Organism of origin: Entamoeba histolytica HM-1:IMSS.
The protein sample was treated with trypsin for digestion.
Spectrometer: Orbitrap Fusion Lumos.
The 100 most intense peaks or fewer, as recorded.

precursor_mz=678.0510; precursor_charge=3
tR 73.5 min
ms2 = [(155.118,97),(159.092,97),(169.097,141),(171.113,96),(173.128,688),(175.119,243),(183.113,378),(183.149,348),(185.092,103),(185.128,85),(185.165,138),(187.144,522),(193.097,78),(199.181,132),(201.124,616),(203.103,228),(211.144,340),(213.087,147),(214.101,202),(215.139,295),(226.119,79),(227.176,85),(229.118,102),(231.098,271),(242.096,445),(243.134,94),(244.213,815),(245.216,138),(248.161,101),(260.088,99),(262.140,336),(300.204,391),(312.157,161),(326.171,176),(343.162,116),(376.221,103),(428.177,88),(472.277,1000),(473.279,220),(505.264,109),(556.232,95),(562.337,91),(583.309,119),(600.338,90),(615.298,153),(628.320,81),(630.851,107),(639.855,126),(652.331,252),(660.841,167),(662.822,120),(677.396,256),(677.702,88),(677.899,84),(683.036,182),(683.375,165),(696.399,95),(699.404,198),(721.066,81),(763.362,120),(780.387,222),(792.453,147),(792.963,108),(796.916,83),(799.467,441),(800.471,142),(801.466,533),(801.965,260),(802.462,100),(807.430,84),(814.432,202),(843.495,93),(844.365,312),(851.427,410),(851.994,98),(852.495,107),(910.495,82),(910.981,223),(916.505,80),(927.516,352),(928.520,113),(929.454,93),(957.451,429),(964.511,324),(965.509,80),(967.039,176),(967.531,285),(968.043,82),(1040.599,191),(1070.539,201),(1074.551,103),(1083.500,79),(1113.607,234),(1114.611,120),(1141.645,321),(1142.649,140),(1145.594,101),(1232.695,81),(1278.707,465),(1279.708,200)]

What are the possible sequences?
* VTETPLIHTIIDVQPLDK | 99%

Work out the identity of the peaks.
* 262.140 = y(2)
* 472.277 = y(4)
* 600.338 = y(5)
* 699.404 = y(6)
* 814.432 = y(7)
* 927.516 = y(8)
* 1040.599 = y(9)
* 1141.645 = y(10)
* 1278.707 = y(11)
* 639.855 = y(11)(2+)
* 696.399 = y(12)(2+)
* 801.466 = y(14)(2+)
* 851.994 = y(15)(2+)
* 916.505 = y(16)(2+)
* 967.039 = y(17)(2+)
* 201.124 = b(2)
* 583.309 = y(5)-17
* 910.495 = y(8)-17
* 630.851 = y(11)-18(2+)
* 183.113 = b(2)-18
* 312.157 = b(3)-18
* 173.128 = a(2)
* 326.171 = int(PLD)
* 343.162 = int(DVQ)
* 562.337 = int(PLIHT)
* 473.279 = y(4)+i
* 801.965 = y(14)(2+)+i
* 802.462 = y(14)(2+)+2i
* 852.495 = y(15)(2+)+i
* 928.520 = y(8)+i
* 1142.649 = y(10)+i
* 1279.708 = y(11)+i

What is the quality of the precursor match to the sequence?
The deviation from the calculated m/z of 678.0490 is +2.9 ppm.

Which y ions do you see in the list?
y2, y4, y5, y6, y7, y8, y9, y10, y11, y12, y14, y15, y16 and y17.